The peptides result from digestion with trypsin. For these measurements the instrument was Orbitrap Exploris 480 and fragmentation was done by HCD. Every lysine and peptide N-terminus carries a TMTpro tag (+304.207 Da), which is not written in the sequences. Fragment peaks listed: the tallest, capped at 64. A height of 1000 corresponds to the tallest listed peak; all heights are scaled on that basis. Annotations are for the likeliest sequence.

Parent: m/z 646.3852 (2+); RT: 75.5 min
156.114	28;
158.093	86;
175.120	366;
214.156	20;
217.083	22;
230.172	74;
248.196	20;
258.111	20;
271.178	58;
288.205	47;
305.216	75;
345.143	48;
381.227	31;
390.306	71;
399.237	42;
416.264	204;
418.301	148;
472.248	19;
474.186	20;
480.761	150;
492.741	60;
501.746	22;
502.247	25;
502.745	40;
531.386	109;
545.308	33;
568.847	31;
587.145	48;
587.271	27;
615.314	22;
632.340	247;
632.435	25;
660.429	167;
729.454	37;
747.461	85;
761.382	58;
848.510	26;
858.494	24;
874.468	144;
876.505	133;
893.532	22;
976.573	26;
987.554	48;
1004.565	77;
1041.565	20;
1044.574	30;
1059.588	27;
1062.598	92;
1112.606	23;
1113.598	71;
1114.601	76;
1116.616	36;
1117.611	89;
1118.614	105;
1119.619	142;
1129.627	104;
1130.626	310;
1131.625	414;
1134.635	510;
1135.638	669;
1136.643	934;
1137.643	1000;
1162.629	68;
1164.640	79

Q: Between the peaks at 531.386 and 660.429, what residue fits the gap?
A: The difference is 129.043, which corresponds to glutamate (E), residue mass 129.043.

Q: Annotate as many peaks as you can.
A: 175.120 is y1 +R | 288.205 is y2 +L | 416.264 is y3 +Q | 545.308 is y4 +E | 632.340 is y5 +S | 761.382 is y6 +E | 874.468 is y7 +L | 418.301 is b1 +L | 531.386 is b2 +L | 660.429 is b3 +E | 747.461 is b4 +S | 876.505 is b5 +E | 1004.565 is b6 +Q | 158.093 is y1-NH3 | 271.178 is y2-NH3 | 399.237 is y3-NH3 | 615.314 is y5-NH3 | 729.454 is b4-H2O | 858.494 is b5-H2O | 390.306 is a1 | 632.435 is a3 | 848.510 is a5 | 976.573 is a6 | 345.143 is int. SEQ | 474.186 is int. ESEQ | 305.216 is whole tag

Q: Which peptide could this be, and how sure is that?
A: LLESEQLR - 99%

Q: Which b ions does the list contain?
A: b1, b2, b3, b4, b5 and b6.